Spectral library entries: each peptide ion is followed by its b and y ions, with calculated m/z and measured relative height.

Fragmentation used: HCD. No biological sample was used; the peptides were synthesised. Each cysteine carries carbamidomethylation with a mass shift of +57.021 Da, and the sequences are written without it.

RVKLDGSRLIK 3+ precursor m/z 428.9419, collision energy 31
-----
147.113   683 [y1]
249.182   210 [b4²⁺]
256.177   105 [b2]
260.197   53 [y2]
306.695   368 [b5²⁺]
337.221   789 [y6²⁺]
384.272   421 [b3]
394.735   105 [y7²⁺]
451.277   105 [y8²⁺]
456.772   368 [b8²⁺]
497.356   105 [b4]
513.314   579 [b9²⁺]
569.856   999 [b10²⁺]
612.383   473 [b5]
616.414   53 [y5]
673.436   368 [y6]
788.462   263 [y7]
-----

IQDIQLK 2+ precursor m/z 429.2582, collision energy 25
-----
147.113   40 [y1]
242.150   260 [b2]
260.197   80 [y2]
357.177   160 [b3]
372.716   70 [y6²⁺]
388.255   60 [y3]
470.261   40 [b4]
501.340   120 [y4]
598.320   20 [b5]
616.366   999 [y5]
744.425   629 [y6]
-----

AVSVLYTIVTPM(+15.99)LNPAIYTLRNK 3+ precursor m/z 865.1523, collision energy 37
-----
147.113   120 [y1]
171.113   410 [b2]
258.145   350 [b3]
261.156   60 [y2]
357.213   130 [b4]
417.257   80 [y3]
470.297   110 [b5]
530.341   60 [y4]
595.338   300 [y10²⁺]
631.389   140 [y5]
773.924   250 [y13²⁺]
794.452   350 [y6]
907.536   140 [y7]
930.524   60 [y16²⁺]
978.573   120 [y8]
1062.580   50 [y18²⁺]
1075.626   999 [y9]
1189.669   300 [y10]
1302.753   160 [y11]
1546.841   160 [y13]
-----

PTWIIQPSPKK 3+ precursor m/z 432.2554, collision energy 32
-----
147.113   80 [y1]
199.108   150 [b2]
275.208   120 [y2]
278.676   110 [y5²⁺]
372.261   799 [y3]
385.187   959 [b3]
459.293   250 [y4]
498.271   999 [b4]
556.345   949 [y5]
611.355   170 [b5]
684.404   30 [y6]
739.414   20 [b6]
797.488   100 [y7]
910.572   70 [y8]
-----

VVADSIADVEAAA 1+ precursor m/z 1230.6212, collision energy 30
-----
199.144   330 [b2]
270.181   140 [b3]
385.208   519 [b4]
472.240   470 [b5]
585.324   619 [b6]
656.361   360 [b7]
771.388   999 [b8]
870.457   220 [b9]
999.499   180 [b10]
1070.536   70 [b11]
-----

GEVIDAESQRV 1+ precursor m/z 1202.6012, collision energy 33
-----
187.071   60 [b2]
274.187   40 [y2]
286.140   170 [b3]
399.224   50 [b4]
402.246   50 [y3]
489.278   250 [y4]
514.251   20 [b5]
585.288   50 [b6]
618.321   40 [y5]
689.358   999 [y6]
714.330   50 [b7]
801.362   20 [b8]
804.385   40 [y7]
917.469   40 [y8]
1016.537   140 [y9]
1085.522   100 [b10]
-----

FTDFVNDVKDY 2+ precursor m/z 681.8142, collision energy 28
-----
182.081   280 [y1]
249.123   759 [b2]
297.108   330 [y2]
364.150   949 [b3]
425.203   999 [y3]
426.709   20 [y7²⁺]
500.243   30 [y8²⁺]
511.219   280 [b4]
524.271   390 [y4]
608.280   30 [y10²⁺]
610.287   150 [b5]
639.298   210 [y5]
724.330   30 [b6]
753.341   899 [y6]
839.357   90 [b7]
852.410   539 [y7]
938.425   80 [b8]
999.478   330 [y8]
1066.520   10 [b9]
1114.505   749 [y9]
1181.547   80 [b10]
1215.553   240 [y10]
-----

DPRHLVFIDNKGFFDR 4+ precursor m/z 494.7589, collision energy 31
-----
175.119   230 [y1]
253.627   110 [b4²⁺]
290.146   50 [y2]
292.645   20 [y4²⁺]
310.169   330 [b5²⁺]
359.703   230 [b6²⁺]
369.188   30 [b3]
371.189   10 [y9³⁺]
385.203   110 [y6²⁺]
420.212   40 [y10³⁺]
433.238   130 [b7²⁺]
437.214   300 [y3]
442.225   380 [y7²⁺]
489.780   260 [b8²⁺]
499.738   360 [y8²⁺]
506.247   450 [b4]
547.293   110 [b9²⁺]
556.280   390 [y9²⁺]
584.283   240 [y4]
588.650   10 [y14³⁺]
601.306   30 [b15³⁺]
619.331   160 [b5]
629.814   899 [y10²⁺]
641.304   999 [y5]
679.349   160 [y11²⁺]
718.399   70 [b6]
735.891   10 [y12²⁺]
769.399   50 [y6]
770.407   20 [b13²⁺]
865.468   20 [b7]
883.442   50 [y7]
978.552   20 [b8]
998.469   130 [y8]
1111.553   30 [y9]
-----

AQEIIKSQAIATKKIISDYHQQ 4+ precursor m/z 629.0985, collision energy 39
-----
147.076   400 [y1]
200.103   999 [b2]
275.135   230 [y2]
329.146   360 [b3]
412.194   490 [y3]
442.230   100 [b4]
555.314   30 [b5]
566.293   50 [y9²⁺]
575.257   320 [y4]
690.284   90 [y5]
716.383   60 [y12²⁺]
770.441   90 [b7]
777.316   260 [y6]
890.400   280 [y7]
915.989   40 [y16²⁺]
969.536   40 [b9]
1003.484   210 [y8]
1131.579   160 [y9]
1157.642   50 [y20²⁺]
1259.674   30 [y10]
1360.722   30 [y11]
1431.759   50 [y12]
-----

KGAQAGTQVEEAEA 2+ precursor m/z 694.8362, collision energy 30
-----
219.098   276 [y2]
257.161   34 [b3]
290.135   190 [y3]
307.666   17 [b7²⁺]
371.696   138 [b8²⁺]
385.219   103 [b4]
419.177   52 [y4]
421.230   362 [b9²⁺]
456.257   172 [b5]
485.751   672 [b10²⁺]
513.278   34 [b6]
548.220   52 [y5]
550.273   758 [b11²⁺]
585.791   258 [b12²⁺]
614.326   155 [b7]
742.384   655 [b8]
841.453   999 [b9]
970.495   689 [b10]
1099.538   517 [b11]
1170.575   603 [b12]
-----

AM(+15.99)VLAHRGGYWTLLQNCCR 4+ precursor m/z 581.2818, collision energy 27
-----
175.119   36 [y1]
219.080   36 [b2]
318.148   36 [b3]
335.150   84 [y2]
369.145   84 [y5²⁺]
425.687   84 [y6²⁺]
495.180   205 [y3]
536.771   36 [b10²⁺]
609.223   746 [y4]
629.811   229 [b11²⁺]
639.328   120 [b6]
680.335   999 [b12²⁺]
736.877   842 [b13²⁺]
737.282   626 [y5]
793.419   169 [b14²⁺]
850.366   241 [y6]
857.448   36 [b15²⁺]
-----

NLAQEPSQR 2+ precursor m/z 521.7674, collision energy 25
-----
175.119   20 [y1]
228.134   609 [b2]
299.171   270 [b3]
372.685   40 [y6²⁺]
390.210   20 [y3]
408.204   80 [y7²⁺]
427.230   50 [b4]
464.746   50 [y8²⁺]
487.262   470 [y4]
556.273   90 [b5]
616.305   320 [y5]
744.363   569 [y6]
815.401   999 [y7]
-----